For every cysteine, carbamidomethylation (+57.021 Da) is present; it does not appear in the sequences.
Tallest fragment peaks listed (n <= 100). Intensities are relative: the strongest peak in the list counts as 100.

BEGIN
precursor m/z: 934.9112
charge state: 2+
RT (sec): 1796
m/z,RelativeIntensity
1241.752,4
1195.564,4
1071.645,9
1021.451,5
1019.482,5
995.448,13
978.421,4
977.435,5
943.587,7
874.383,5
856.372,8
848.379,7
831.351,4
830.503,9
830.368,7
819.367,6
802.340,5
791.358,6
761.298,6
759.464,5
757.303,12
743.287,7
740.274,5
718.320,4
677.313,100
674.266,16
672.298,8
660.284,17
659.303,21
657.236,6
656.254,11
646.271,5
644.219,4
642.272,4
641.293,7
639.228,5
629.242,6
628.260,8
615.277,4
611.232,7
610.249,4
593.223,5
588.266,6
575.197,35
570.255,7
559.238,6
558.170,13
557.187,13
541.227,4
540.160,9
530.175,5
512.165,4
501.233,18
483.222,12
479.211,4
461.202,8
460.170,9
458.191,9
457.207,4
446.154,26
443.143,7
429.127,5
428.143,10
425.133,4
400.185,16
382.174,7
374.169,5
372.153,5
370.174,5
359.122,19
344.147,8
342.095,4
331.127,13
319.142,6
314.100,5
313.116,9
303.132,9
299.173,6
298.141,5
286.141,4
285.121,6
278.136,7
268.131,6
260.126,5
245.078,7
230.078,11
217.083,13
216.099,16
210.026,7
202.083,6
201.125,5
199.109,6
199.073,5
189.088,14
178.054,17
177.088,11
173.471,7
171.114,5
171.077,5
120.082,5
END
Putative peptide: DTNDEVSLFGNPTSNTSA
Certainty: 99%
PTMs: none | Elemental formula: C76H117N21O34 | Theoretical neutral mass: 1867.8072 Da | Precursor mass error: +0.4 ppm | Matched intensity: 71% | Cleavages seen: 13 of 17 | Protein: S-layer protein (KsCSTR_09970, A0A6G7GLF5) | Observed mass: 1867.808 Da
Peak labels:
| m/z | ion |
|---|---|
| 677.313 | y(7) |
| 575.197 | b(5) |
| 446.154 | b(4) |
| 659.303 | y(7)-H2O |
| 359.122 | NDE internal |
| 501.233 | PTSNT internal |
| 660.284 | y(7)-NH3 |
| 400.185 | NPTS internal |
| 216.099 | TN internal |
| 674.266 | b(6) |
| 189.088 | a(2) |
| 558.170 | b(5)-NH3 |
| 995.448 | y(10) |
| 331.127 | b(3) |
| 217.083 | b(2) |
| 557.187 | b(5)-H2O |
| 177.088 | y(2) |
| 656.254 | b(6)-H2O |
| 230.078 | ND internal |
| 428.143 | b(4)-H2O |
| 458.191 | NDEV internal |
| 303.132 | a(3) |
| 313.116 | b(3)-H2O |
| 460.170 | TNDE internal |
| 856.372 | b(8)-H2O |
| 344.147 | DEV internal |
| 461.202 | y(5)-H2O |
| 848.379 | y(9) |
| 278.136 | y(3) |
| 743.287 | b(7)-H2O |
| 830.368 | y(9)-H2O |
| 245.078 | DE internal |
| 588.266 | PTSNTS internal |
| 761.298 | b(7) |
| 268.131 | PTS-H2O internal |
| 199.109 | PT internal |
| 791.358 | y(8) |
| 319.142 | FGN internal |
| 657.236 | b(6)-NH3 |
| 202.083 | SN internal |
| 429.127 | b(4)-NH3 |
| 260.126 | y(3)-H2O |
| 977.435 | y(10)-H2O |
| 874.383 | b(8) |
| 199.073 | b(2)-H2O |
| 1021.451 | b(9) |
| 201.125 | SL internal |
| 171.114 | PT-CO internal |
| 370.174 | GNPT internal |
| 314.100 | b(3)-NH3 |
| 374.169 | y(4)-H2O |
| 646.271 | a(6) |
| 120.082 | imm F |
| 1195.564 | y(12) |
| 831.351 | y(9)-NH3 |
| 978.421 | y(10)-NH3 |
| 479.211 | y(5) |
| 286.141 | PTS internal |

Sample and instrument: The sample was obtained from Candidatus Kuenenia stuttgartensis. The sample: run type: fraction series; strain: CSTR1; material: cell extract; extract: size exclusion fraction F3 (0.5 mL); fraction: F3. Proteins were cut into peptides with trypsin. MS2 spectra: HCD, acquired on Orbitrap Fusion.